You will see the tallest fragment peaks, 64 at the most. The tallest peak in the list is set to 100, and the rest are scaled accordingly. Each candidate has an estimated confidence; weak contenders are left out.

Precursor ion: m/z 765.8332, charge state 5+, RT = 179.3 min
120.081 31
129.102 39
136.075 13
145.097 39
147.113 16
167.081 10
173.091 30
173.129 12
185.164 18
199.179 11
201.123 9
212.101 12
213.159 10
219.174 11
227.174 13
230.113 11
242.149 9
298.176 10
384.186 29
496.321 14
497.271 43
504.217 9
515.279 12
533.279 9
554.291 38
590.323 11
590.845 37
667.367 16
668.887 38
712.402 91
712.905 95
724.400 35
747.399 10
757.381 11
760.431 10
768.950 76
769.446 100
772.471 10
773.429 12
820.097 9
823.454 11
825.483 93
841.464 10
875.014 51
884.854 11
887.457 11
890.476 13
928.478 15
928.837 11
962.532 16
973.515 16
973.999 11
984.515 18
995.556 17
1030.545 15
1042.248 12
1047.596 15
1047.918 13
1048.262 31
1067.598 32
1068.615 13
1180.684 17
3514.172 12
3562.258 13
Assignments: 147.113 -> y1 +K, 496.321 -> y4 +HIV, 772.471 -> y6 +YI, 1067.598 -> y9 +ASH, 1180.684 -> y10 +L, 590.845 -> y10^2, 668.887 -> y12^2 +GV, 712.402 -> y13^2 +S, 768.950 -> y14^2 +L, 825.483 -> y15^2 +I, 875.014 -> y16^2 +V, 962.532 -> y26^3, 995.556 -> y27^3 +V, 1047.596 -> y29^3 +GV, 173.091 -> b2 +TA, 230.113 -> b3 +G, 515.279 -> b6 +TAL, 841.464 -> b10, 890.476 -> b18^2, 129.102 -> y1-H2O, 760.431 -> y14-NH3^2, 212.101 -> b3-H2O, 384.186 -> b5-H2O, 497.271 -> b6-H2O, 554.291 -> b7-H2O, 667.367 -> b8-H2O, 724.400 -> b9-H2O, 823.454 -> b10-H2O, 973.515 -> b20-H2O^2, 973.999 -> b20-NH3^2, 1030.545 -> b21-NH3^2, 145.097 -> a2, 173.129 -> int(SL-CO), 185.164 -> int(LV-CO), 199.179 -> int(IL-CO), 201.123 -> int(SL), 213.159 -> int(LV), 227.174 -> int(IL), 242.149 -> int(ALG), 298.176 -> int(PSL), 136.075 -> immonium Y, 712.905 -> y13^2 13C, 769.446 -> y14^2 13C
Best candidate: TAGTALGLGVVNILHTM[Oxidation]NPSLVILSGVLASHYIHIVK, 90%
Modified residues: oxidation on M17
Calculated mass: 3824.1386 Da
Precursor mass error: -2.4 ppm
Share of listed intensity explained: 81%
Species: Homo sapiens
Measured neutral mass: 3824.130 Da
Order not shown by the fragments: T1-A2, T4-L6, G7-L8, G9-V10, N12-N18, P19-L21, G26-V27, A29-H31, Y32-I33, H34-V36

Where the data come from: Sample species: Homo sapiens. Sample details: run type: fraction series; strain: HEK293; material: cells; dose: 1 mg peptide; fraction: 06. Enzyme used for proteolysis: trypsin. How were the ions fragmented? By HCD.